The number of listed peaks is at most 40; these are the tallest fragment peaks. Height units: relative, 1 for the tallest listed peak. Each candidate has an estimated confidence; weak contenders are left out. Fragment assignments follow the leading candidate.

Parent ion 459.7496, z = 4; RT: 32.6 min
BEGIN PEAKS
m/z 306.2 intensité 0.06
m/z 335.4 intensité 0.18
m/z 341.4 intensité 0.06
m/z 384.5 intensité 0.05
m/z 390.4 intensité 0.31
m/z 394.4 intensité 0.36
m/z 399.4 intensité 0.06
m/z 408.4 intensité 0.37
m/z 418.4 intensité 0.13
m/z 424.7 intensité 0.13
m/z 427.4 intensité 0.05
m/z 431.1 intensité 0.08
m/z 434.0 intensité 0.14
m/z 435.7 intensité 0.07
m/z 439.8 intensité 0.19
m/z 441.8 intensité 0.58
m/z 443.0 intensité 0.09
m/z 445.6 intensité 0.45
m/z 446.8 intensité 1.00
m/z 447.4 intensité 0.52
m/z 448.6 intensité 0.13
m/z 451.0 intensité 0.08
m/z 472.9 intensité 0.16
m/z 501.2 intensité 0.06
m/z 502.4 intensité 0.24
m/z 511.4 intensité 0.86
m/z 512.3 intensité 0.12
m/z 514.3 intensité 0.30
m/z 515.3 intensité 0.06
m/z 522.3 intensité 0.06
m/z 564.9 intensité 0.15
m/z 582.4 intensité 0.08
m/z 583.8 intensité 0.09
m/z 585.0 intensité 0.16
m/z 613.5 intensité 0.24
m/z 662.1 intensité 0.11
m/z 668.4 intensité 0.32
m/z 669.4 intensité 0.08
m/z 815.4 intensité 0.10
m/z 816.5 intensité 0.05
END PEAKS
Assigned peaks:
306.2	b7++
341.4	y9+++
390.4	y10+++
399.4	b9-H2O++
408.4	b9++
418.4	y7++
441.8	y12+++
446.8	y8++
472.9	b10++
501.2	b11++
502.4	y9-H2O++
511.4	y9++
514.3	b6+
515.3	b6+ M+1
522.3	y4+
564.9	y16+++
583.8	y17+++
585.0	y10++ or b13-H2O++
613.5	y11++
662.1	y12++
668.4	b8+
669.4	b8+ M+1
815.4	b9+
816.5	b9+ M+1
Putative IDs:
1. SGGKIAPGFEGGQQPLHR: 99%
Molecular formula: C80H126N26O24; Intensity explained: 67%; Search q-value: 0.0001; Order taken from the database: G3-A6, G12-Q14, P15-R18

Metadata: Sample conditions: organism: Azotobacter chroococcum; strain: NCIMB 8003; material: cells. The digesting enzyme was trypsin. Which instrument and fragmentation? Orbitrap Fusion and CID. MS2 resolution: low (0.5 m/z tolerance).